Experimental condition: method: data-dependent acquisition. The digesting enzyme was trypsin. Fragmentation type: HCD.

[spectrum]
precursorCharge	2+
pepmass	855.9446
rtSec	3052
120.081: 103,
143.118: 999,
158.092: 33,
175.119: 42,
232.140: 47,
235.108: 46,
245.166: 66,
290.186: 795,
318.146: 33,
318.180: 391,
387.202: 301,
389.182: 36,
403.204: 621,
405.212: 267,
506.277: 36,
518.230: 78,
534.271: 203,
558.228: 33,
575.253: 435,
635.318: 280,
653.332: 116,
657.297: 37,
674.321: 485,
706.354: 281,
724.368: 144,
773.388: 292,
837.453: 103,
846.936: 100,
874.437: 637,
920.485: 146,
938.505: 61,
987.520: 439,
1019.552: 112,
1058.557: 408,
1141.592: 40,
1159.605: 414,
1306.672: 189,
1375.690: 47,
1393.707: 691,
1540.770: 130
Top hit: (cam)-IFSFTALTVVGDGNGR (confidence 75%)
Precursor neutral mass: 1709.875 Da
Marked peaks: imm. F = 120.081 | a(1) = 143.118 | y(1)-NH3 = 158.092 | y(1) = 175.119 | y(2) = 232.140 | internal FS = 235.108 | a(2) = 290.186 | b(2) = 318.180 | y(8)++ = 387.202 | y(4) = 403.204 | b(3) = 405.212 | y(5) = 518.230 | b(4)-H2O = 534.271 | y(6)-NH3 = 558.228 | y(6) = 575.253 | b(5)-H2O = 635.318 | b(5) = 653.332 | y(7)-NH3 = 657.297 | y(7) = 674.321 | b(6)-H2O = 706.354 | b(6) = 724.368 | y(8) = 773.388 | b(7) = 837.453 | prec-H2O++ = 846.936 | y(9) = 874.437 | b(8)-H2O = 920.485 | b(8) = 938.505 | y(10) = 987.520 | b(9)-H2O = 1019.552 | y(11) = 1058.557 | y(12)-H2O = 1141.592 | y(12) = 1159.605 | y(13) = 1306.672 | y(14)-H2O = 1375.690 | y(14) = 1393.707 | y(15) = 1540.770